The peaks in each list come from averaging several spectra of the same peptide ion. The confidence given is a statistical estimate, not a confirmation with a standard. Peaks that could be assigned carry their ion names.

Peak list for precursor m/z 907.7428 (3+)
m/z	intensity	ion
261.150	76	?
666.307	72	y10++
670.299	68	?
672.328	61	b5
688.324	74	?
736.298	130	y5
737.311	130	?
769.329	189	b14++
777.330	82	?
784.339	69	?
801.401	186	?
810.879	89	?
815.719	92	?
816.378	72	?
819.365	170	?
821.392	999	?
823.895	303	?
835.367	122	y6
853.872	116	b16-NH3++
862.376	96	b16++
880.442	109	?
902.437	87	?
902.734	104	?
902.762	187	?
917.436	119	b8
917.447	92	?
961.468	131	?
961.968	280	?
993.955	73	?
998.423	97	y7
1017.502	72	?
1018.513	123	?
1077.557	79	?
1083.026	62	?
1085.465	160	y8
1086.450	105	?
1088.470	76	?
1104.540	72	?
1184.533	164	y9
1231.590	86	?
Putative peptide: KEWVESTGVSDGDFVSYVNEWC(cam)K
Confidence: very likely
Residues the ladder does not order: K1-E5, S6-G8, V9-D13, N19-K23

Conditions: The sample originates from Zea mays. Fragmentation | CID.